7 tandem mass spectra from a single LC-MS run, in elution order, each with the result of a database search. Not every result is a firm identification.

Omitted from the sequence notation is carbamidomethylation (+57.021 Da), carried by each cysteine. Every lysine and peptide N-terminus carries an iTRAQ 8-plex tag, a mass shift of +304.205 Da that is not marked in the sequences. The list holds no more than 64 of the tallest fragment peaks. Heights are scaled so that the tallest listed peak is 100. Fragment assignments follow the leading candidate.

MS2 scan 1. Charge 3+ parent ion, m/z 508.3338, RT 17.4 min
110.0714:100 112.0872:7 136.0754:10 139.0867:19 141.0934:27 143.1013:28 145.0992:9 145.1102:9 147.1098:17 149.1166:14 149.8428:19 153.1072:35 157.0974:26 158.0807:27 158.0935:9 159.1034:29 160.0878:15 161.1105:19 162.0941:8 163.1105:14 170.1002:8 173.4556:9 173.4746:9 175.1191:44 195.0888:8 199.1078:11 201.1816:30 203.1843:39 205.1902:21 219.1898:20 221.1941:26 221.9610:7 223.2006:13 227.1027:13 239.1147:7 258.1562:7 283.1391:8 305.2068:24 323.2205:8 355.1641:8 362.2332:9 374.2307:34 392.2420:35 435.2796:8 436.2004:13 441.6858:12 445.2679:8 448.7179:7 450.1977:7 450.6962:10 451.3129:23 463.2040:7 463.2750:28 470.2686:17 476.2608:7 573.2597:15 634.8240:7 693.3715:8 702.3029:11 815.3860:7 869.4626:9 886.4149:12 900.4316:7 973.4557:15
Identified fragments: none made
Match: none found

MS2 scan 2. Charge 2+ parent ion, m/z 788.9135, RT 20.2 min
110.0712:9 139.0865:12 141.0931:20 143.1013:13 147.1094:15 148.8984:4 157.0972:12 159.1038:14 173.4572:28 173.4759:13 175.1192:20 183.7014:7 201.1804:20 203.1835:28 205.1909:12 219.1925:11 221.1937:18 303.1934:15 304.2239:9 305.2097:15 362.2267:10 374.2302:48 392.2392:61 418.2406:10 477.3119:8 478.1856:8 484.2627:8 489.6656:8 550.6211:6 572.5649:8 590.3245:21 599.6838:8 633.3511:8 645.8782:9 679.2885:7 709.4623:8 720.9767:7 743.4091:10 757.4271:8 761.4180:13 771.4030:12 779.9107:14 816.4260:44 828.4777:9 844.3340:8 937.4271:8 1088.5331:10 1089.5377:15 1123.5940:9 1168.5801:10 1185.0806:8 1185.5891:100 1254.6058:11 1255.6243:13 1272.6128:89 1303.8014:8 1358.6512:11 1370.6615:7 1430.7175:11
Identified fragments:
| m/z | ion |
|---|---|
| 175.12 | y1 |
| 418.24 | y4 |
| 590.32 | y6 |
| 816.43 | y8 |
| 1185.59 | y12 |
| 392.24 | b1 |
| 633.35 | b4 |
| 761.42 | b5 |
| 743.41 | b5-H2O |
| 779.91 | parent-H2O++ |
Match: SPSGQPETAGVSR
Assignment confidence: probable
Next best: none found

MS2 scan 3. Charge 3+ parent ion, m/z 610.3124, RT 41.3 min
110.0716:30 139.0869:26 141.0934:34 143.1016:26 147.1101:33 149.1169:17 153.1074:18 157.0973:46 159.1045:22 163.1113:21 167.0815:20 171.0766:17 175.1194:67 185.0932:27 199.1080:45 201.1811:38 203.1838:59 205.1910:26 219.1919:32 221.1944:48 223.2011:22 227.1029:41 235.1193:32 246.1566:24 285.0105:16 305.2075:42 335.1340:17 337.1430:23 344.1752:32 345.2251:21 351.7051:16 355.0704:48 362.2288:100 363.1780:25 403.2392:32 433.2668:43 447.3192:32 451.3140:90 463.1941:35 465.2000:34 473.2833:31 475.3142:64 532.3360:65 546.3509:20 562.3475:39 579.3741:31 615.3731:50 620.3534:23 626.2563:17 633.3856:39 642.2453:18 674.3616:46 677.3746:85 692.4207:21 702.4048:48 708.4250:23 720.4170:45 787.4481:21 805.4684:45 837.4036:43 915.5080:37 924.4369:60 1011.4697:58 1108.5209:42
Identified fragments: none made
Match: unassigned

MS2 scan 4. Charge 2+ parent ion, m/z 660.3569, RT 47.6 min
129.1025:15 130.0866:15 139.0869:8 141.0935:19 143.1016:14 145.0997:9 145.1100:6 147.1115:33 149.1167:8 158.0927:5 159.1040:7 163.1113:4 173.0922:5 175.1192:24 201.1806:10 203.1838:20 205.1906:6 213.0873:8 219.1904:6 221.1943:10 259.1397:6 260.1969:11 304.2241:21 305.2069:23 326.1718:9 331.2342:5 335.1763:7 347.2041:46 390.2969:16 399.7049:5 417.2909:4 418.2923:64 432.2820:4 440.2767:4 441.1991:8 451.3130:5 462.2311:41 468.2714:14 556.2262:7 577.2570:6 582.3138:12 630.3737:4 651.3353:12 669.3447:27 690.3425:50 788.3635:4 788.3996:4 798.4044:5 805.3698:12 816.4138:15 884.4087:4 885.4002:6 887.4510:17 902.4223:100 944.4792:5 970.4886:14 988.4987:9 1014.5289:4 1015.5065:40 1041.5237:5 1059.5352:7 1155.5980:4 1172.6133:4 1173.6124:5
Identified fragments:
| m/z | ion |
|---|---|
| 175.12 | y1 |
| 347.20 | y3 |
| 462.23 | y4 |
| 577.26 | y5 |
| 690.34 | y6 |
| 805.37 | y7 |
| 902.42 | y8 |
| 418.29 | b1 |
| 630.37 | b3 |
| 158.09 | y1-NH3 |
| 259.14 | y2-NH3 |
| 884.41 | y8-H2O |
| 885.40 | y8-NH3 |
| 173.09 | internal AT |
| 213.09 | internal PD |
| 326.17 | internal PDL |
| 441.20 | internal PDLD |
| 556.23 | internal PDLDD |
Match: LPDLDDATR
Assignment confidence: confident
Next best: none found

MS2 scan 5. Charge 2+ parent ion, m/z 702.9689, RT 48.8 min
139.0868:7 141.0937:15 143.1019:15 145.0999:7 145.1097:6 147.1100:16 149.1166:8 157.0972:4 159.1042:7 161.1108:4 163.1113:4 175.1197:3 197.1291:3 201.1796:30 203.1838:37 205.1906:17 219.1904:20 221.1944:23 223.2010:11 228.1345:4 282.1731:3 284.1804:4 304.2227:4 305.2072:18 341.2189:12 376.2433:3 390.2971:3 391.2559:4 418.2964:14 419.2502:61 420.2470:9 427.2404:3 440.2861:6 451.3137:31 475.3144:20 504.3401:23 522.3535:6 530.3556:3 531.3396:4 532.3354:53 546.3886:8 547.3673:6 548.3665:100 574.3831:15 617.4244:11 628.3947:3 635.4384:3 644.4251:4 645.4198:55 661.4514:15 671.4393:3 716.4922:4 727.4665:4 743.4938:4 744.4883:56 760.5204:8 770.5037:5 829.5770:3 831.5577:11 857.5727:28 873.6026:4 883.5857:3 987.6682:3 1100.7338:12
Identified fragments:
| m/z | ion |
|---|---|
| 451.31 | y1 |
| 548.37 | y2 |
| 661.45 | y3 |
| 760.52 | y4 |
| 873.60 | y5 |
| 419.25 | b1 |
| 532.34 | b2 |
| 645.42 | b3 |
| 744.49 | b4 |
| 857.57 | b5 |
| 530.36 | y2-H2O |
| 531.34 | y2-NH3 |
| 644.43 | y3-NH3 |
| 743.49 | y4-NH3 |
| 628.39 | b3-NH3 |
| 727.47 | b4-NH3 |
| 391.26 | a1 |
| 504.34 | a2 |
| 617.42 | a3 |
| 716.49 | a4 |
| 829.58 | a5 |
Match: NLIVIPK
Assignment confidence: probable
Next best: none found

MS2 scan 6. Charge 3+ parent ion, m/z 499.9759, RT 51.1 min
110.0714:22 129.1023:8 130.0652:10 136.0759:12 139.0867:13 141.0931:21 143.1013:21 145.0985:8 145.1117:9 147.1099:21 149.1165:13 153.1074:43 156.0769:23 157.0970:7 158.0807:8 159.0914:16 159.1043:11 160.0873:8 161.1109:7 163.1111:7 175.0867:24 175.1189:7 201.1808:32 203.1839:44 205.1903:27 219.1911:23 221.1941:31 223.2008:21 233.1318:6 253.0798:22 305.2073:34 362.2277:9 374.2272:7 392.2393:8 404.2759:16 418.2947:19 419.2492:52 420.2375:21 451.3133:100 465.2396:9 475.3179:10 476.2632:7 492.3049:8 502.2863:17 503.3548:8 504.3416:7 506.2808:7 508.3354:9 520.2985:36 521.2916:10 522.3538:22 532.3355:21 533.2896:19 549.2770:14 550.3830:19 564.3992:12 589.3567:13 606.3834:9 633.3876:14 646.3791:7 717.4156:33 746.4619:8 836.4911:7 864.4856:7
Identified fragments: none made
Match: not identified

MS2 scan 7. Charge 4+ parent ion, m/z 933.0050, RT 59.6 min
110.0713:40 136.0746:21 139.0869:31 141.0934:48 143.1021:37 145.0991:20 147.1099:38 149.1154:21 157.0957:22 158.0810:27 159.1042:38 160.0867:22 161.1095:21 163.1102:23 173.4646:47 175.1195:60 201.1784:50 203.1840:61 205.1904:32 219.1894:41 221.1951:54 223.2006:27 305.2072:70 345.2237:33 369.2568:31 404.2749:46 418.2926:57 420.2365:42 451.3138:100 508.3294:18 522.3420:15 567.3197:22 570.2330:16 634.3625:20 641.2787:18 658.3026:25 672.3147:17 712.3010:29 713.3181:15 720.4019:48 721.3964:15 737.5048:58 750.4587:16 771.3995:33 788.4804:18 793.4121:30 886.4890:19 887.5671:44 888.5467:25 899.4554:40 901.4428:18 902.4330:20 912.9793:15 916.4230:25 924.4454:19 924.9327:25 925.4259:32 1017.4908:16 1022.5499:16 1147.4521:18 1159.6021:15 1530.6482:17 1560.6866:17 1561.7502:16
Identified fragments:
| m/z | ion |
|---|---|
| 175.12 | y1 |
| 658.30 | y5 |
| 771.40 | y6 |
| 899.46 | y7 |
| 1159.60 | y9 |
| 1561.75 | y13 |
| 737.50 | b1 |
| 369.26 | b1++ |
| 641.28 | y5-NH3 |
| 110.07 | imm(H) |
Match: KPPVFDQHLTPVTVSEGEFLQLSCHVR
Assignment confidence: probable
Next best: none found

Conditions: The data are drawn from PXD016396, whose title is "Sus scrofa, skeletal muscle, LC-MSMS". The origin of the sample is Sus scrofa domesticus. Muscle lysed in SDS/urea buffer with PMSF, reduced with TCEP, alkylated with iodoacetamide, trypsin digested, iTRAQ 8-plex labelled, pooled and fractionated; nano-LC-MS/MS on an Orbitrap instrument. Enzyme used for proteolysis: trypsin. MS/MS on Orbitrap Fusion, fragmentation by HCD.